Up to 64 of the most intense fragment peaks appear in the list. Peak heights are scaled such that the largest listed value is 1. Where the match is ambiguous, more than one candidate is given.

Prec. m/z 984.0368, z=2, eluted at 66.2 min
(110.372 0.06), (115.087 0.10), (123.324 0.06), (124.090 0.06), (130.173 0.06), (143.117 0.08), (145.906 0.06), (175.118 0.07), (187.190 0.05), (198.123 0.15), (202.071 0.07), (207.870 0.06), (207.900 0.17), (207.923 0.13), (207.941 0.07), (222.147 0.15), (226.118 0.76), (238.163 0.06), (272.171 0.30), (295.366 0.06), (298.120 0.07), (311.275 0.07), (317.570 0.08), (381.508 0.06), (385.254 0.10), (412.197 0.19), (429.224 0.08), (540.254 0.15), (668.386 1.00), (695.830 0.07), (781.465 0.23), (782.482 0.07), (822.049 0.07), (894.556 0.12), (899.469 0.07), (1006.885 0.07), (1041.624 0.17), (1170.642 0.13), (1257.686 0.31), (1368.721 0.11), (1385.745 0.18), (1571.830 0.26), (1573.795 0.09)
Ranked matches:
* GIPQWQSEFLLPWIPR	99%
Chemical formula: C96H139N23O22
Calculated monoisotopic mass: 1966.0465 Da
Mass error: +6.4 ppm
Explained intensity: 66%
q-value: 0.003
Order not shown by the fragments: G1-Q4, S7-E8, P12-W13
Annotated peaks: 143.117 = a2; 175.118 = y1; 198.123 = internal PQ-28; 226.118 = internal PQ; 272.171 = y2; 385.254 = y3; 412.197 = internal PQW; 540.254 = internal PQWQ; 668.386 = y5; 781.465 = y6; 894.556 = y7; 1041.624 = y8; 1257.686 = y10; 1368.721 = y11-17; 1385.745 = y11; 1571.830 = y12

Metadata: The proteins were cleaved with trypsin. Note that the data were acquired on Q Exactive with HCD fragmentation.